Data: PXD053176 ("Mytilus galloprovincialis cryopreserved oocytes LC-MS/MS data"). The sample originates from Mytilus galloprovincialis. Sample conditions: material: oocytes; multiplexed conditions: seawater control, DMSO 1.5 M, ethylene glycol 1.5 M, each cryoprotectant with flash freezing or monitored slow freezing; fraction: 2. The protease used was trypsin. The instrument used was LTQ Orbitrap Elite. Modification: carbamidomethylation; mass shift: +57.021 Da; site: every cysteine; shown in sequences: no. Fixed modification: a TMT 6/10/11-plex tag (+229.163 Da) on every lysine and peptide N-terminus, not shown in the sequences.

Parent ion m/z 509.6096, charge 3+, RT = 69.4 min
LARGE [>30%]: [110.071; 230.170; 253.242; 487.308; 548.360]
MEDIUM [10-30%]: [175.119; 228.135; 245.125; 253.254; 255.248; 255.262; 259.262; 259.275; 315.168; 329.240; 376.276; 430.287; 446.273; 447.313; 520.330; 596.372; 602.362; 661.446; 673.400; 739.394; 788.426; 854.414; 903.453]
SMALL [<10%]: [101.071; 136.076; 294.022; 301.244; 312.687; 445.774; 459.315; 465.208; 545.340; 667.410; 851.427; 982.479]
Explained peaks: 175.12 y1 +R | 446.27 y4 +ALS | 545.34 y5 +V | 602.36 y6 +G | 673.40 y7 +A | 788.43 y8 +D | 903.45 y9 +D | 329.24 b1 +V | 430.29 b2 +T | 487.31 b3 +G | 312.69 b4(2+) +H | 739.39 b5 +D | 854.41 b6 +D | 982.48 b8 +AG | 245.13 y2-NH3 | 301.24 a1 | 459.32 a3 | 228.14 AGV internal | 110.07 H immonium | 230.17 cleaved tag
Candidate peptides:
* VTGHDDAGVALSR, probability 99%
Modifications: only the fixed ones
Chemical formula: C61[13C]4H108N19[15N]O22
Calculated mass: 1525.8052 Da
Error: +1.2 ppm
Cleavages seen: 10 of 12
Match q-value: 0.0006
Species: Mytilus galloprovincialis
Observed mass: 1525.807 Da
Order not shown by the fragments: A10-S12